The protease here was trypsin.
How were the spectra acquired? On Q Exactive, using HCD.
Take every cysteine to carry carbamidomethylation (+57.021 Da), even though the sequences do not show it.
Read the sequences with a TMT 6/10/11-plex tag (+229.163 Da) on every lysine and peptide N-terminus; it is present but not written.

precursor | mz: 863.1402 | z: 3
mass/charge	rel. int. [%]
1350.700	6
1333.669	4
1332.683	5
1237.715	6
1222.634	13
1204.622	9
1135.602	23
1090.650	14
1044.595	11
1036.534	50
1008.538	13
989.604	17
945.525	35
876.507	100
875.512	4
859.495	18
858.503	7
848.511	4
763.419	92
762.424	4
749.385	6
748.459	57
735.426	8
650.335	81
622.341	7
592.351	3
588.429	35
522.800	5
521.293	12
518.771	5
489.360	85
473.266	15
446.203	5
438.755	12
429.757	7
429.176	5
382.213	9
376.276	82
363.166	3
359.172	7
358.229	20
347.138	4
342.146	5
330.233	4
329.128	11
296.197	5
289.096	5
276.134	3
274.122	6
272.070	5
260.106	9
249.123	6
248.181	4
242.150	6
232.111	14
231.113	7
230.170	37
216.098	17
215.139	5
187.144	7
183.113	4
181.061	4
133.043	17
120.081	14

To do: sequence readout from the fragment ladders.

The precursor's neutral mass is 2586.399 Da, given m/z 863.1402 and charge 3+.

y ions read from the C-terminal end; the starting point is water plus a proton (19.018):
y1 376.276: +357.258 = K(+229.16)
y2 489.360: +113.084 = L/I
y3 588.429: +99.069 = V
y4 748.459: +160.030 = C(+57.02)
y6 989.604: +241.145 = possibly L/I + Q
y7 1090.650: +101.046 = T
y8 1237.715: +147.065 = F
Whole peptide (MH+) minus the last y ion: 1349.69 = a stretch that the mass alone does not identify

b series | from N-terminus | start H+ (1.007):
b1 358.229: +357.222 = Q with the terminal +229.16
b2 521.293: +163.064 = Y
b3 650.335: +129.042 = E
b4 763.419: +113.084 = L/I
b5 876.507: +113.088 = L/I
b6 1036.534: +160.027 = C(+57.02)
b7 1135.602: +99.068 = V
b8 1222.634: +87.032 = S
b9 1350.700: +128.066 = Q

The steps fix QYELLCVSQFT{241.145}CVLK, where a mass stands for residues that they leave open. Read L as L or I.

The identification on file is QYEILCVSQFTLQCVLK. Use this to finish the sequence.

Gap 241.145 -> LQ (241.143)
Whole peptide: calculated 2586.396 Da, measured 2586.399.

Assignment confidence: near certain
Ions assigned: 376.276 y1; 489.360 y2; 588.429 y3; 748.459 y4; 989.604 y6; 1090.650 y7; 1237.715 y8; 358.229 b1; 521.293 b2; 650.335 b3; 763.419 b4; 876.507 b5; 1036.534 b6; 1135.602 b7; 1222.634 b8; 1350.700 b9; 859.495 y5-NH3; 1204.622 b8-H2O; 1332.683 b9-H2O; 1333.669 b9-NH3; 330.233 a1; 622.341 a3; 735.426 a4; 848.511 a5; 1008.538 a6; 187.144 internal TL-CO; 215.139 internal TL; 216.098 internal SQ; 231.113 internal FT-H2O; 232.111 internal CV-CO; 242.150 internal LQ; 249.123 internal FT; 260.106 internal CV; 274.122 internal LC; 276.134 internal QF; 289.096 internal QC; 329.128 internal CVS-H2O; 347.138 internal CVS; 363.166 internal SQF; 120.081 imm F; 133.043 imm C(cam); 230.170 intact tag